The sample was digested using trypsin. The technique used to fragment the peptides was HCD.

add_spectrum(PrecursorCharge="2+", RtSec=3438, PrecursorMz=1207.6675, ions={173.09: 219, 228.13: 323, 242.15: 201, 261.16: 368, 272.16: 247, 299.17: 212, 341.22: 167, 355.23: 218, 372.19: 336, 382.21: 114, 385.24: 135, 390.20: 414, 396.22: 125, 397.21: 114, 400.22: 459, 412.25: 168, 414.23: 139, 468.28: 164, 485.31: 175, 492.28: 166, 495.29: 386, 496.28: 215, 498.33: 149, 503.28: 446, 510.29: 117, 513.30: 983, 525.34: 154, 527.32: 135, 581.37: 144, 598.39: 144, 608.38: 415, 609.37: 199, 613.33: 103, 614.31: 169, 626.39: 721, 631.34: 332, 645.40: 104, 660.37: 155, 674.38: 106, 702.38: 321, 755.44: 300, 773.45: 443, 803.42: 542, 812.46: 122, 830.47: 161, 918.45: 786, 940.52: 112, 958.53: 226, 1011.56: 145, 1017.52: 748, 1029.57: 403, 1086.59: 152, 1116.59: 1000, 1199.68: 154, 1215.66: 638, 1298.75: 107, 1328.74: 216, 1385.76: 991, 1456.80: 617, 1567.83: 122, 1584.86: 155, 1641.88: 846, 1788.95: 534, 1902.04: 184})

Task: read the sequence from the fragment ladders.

The precursor, m/z 1207.6675 with charge state 2+, has neutral mass 2413.320 Da.

y ions, from the C-terminus, starting at water plus a proton (19.018):
y2 261.16: +242.14 = possibly E + L/I, or K + N (order not shown)
y3 390.20: +129.04 = E
y4 503.28: +113.08 = L/I
y5 631.34: +128.06 = Q
y6 702.38: +71.04 = A
y7 803.42: +101.04 = T
y8 918.45: +115.03 = D
y9 1017.52: +99.07 = V
y10 1116.59: +99.07 = V
y11 1215.66: +99.07 = V
y12 1328.74: +113.08 = L/I
y13 1385.76: +57.02 = G
y14 1456.80: +71.04 = A
y15 1584.86: +128.06 = Q
y16 1641.88: +57.02 = G
y17 1788.95: +147.07 = F
y18 1902.04: +113.09 = L/I
From the final y ion to the whole peptide (MH+): 512.29 = residues not identified by this step

Take a proton (1.007) as the start and read the b series from the N-terminus:
b2 173.09: +172.08 = possibly A + T (order not shown)
b3 272.16: +99.07 = V
b4 400.22: +128.06 = Q
b5 513.30: +113.08 = L/I
b6 626.39: +113.09 = L/I
b7 773.45: +147.06 = F
b8 830.47: +57.02 = G
b9 958.53: +128.06 = Q
b10 1029.57: +71.04 = A
b11 1086.59: +57.02 = G
b12 1199.68: +113.09 = L/I
b13 1298.75: +99.07 = V

Combined: [172.08 Da]VQLLFGQAGLVVVDTAQLE[242.14 Da]. These steps give only the mass of each gap. L is written for L/I.

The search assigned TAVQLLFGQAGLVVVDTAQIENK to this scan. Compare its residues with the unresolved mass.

TA weighs 172.085, for the gap of 172.08.
NK weighs 242.138, for the gap of 242.14.
Peptide mass: 2413.322 Da (calculated).

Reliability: secure
What each peak is: {"173.09": "b2", "228.13": "int. VQ", "242.15": "int. QL", "261.16": "y2", "272.16": "b3", "299.17": "int. AVQ", "341.22": "int. VQL", "355.23": "int. QLL", "372.19": "y3-H2O", "382.21": "b4-H2O", "390.20": "y3", "400.22": "b4", "412.25": "int. AVQL", "414.23": "int. TAQI", "495.29": "b5-H2O", "496.28": "b5-NH3", "503.28": "y4", "513.30": "b5", "598.39": "a6", "608.38": "b6-H2O", "613.33": "y5-H2O", "614.31": "y5-NH3", "626.39": "b6", "631.34": "y5", "702.38": "y6", "755.44": "b7-H2O", "773.45": "b7", "803.42": "y7", "812.46": "b8-H2O", "830.47": "b8", "918.45": "y8", "940.52": "b9-H2O", "958.53": "b9", "1011.56": "b10-H2O", "1017.52": "y9", "1029.57": "b10", "1086.59": "b11", "1116.59": "y10", "1199.68": "b12", "1215.66": "y11", "1298.75": "b13", "1328.74": "y12", "1385.76": "y13", "1456.80": "y14", "1567.83": "y15-NH3", "1584.86": "y15", "1641.88": "y16", "1788.95": "y17", "1902.04": "y18"}